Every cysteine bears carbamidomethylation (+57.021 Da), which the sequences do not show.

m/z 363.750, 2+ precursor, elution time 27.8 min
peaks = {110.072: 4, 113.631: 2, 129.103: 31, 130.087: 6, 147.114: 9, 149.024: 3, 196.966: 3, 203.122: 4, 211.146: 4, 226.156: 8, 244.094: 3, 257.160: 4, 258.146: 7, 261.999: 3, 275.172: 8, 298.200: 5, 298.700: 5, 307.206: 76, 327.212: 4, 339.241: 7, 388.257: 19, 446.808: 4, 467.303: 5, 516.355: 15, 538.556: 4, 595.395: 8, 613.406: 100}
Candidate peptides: {"IPKIQK": 0.80, "IPKLQK": 0.15}
Fragment annotation, taking the likeliest candidate: 147.114 y1; 275.172 y2; 388.257 y3; 516.355 y4; 613.406 y5; 307.206 y5^2; 211.146 b2; 339.241 b3; 129.103 y1-H2O; 130.087 y1-NH3; 257.160 y2-H2O; 258.146 y2-NH3; 226.156 int PK; 467.303 int PKIQ

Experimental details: The specimen is from Homo sapiens. Protein cleavage by trypsin. Spectra were acquired by HCD fragmentation.